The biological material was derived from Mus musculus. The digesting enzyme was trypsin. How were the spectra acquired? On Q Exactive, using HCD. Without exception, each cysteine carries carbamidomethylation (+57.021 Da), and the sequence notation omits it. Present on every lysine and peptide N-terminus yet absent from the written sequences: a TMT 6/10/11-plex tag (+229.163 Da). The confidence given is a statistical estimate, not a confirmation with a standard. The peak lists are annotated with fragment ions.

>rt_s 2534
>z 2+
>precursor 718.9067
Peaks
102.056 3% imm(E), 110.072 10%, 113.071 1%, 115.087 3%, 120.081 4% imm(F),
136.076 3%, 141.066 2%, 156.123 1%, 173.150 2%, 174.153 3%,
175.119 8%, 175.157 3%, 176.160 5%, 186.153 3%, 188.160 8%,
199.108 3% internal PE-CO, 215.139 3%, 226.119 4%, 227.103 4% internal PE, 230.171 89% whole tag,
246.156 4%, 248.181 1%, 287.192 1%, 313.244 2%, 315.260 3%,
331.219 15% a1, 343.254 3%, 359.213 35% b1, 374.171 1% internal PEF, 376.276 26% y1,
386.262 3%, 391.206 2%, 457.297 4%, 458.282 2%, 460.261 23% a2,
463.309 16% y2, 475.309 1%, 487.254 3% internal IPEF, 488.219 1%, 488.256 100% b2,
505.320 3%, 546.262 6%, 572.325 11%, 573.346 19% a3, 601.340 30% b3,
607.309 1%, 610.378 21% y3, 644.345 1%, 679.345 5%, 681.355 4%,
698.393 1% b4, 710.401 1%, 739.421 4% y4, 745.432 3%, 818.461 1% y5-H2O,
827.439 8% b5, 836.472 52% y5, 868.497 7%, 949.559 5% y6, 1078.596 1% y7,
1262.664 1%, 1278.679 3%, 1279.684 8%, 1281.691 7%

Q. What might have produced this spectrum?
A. EEIPEFSK [secure]

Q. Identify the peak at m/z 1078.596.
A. At m/z 1078.596 the ion is y7, which denotes the last 7 residues (EIPEFSK), charge 1+.